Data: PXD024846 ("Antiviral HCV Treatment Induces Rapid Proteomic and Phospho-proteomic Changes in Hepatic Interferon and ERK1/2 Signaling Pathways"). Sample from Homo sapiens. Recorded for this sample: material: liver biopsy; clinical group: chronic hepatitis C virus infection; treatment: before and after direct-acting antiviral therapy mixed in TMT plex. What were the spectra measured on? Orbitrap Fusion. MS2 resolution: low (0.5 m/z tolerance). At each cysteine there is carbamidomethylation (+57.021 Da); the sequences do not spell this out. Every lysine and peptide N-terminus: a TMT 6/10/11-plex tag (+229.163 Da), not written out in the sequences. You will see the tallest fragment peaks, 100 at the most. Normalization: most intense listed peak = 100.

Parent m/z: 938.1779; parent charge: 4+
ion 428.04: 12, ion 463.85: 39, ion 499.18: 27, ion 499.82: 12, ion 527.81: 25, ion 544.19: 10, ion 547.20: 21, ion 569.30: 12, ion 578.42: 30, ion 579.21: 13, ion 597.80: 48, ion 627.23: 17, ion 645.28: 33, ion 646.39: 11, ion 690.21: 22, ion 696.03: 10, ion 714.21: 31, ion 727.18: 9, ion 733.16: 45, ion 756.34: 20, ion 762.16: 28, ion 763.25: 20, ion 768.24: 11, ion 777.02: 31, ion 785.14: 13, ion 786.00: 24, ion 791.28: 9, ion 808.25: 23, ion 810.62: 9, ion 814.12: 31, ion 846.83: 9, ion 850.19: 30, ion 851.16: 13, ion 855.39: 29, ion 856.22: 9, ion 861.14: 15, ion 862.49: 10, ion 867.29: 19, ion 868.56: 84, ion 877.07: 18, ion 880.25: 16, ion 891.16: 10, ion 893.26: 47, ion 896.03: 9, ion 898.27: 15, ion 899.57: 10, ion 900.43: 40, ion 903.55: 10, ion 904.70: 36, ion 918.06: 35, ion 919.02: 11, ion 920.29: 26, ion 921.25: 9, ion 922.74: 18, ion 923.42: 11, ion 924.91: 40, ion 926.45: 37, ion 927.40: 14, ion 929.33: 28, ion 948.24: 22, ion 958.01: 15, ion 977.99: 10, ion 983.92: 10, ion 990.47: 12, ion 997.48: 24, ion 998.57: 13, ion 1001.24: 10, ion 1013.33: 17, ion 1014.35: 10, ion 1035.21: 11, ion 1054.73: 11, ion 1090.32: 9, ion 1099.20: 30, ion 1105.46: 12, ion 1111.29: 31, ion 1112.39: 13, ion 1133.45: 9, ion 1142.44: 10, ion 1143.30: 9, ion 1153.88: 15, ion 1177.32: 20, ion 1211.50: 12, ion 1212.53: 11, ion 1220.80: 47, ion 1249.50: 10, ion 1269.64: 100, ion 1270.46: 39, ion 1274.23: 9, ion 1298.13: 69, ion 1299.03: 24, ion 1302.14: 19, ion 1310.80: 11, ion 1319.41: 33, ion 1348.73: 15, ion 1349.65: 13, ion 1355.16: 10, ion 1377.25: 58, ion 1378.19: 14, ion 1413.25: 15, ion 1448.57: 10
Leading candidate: VSQTPIAAGTGPNFSLSDLESSSYYSM(+15.99)S(+79.97)PGAM(+15.99)R - moderate
Fragment matches: 544.19: b3, 547.20: y5, 645.28: b4, 646.39: b4 isotope, 714.21: y6, 850.19: y8-H3PO4, 851.16: y8-H3PO4 isotope, 855.39: b6, 856.22: b6 isotope, 861.14: y7, 877.07: b16-H2O^2, 926.45: b7, 927.40: b7 isotope, 929.33: b17^2, 948.24: y8, 990.47: y17^2, 997.48: b8, 998.57: b8 isotope, 1013.33: y9-H3PO4, 1014.35: y9-H3PO4 isotope, 1090.32: y19^2, 1099.20: b20-H2O^2, 1111.29: y9, 1112.39: y9 isotope, 1220.80: y21^2, 1269.64: y22^2, 1274.23: y10, 1298.13: y23^2, 1348.73: y24^2, 1377.25: y25^2, 1448.57: y12 or y27^2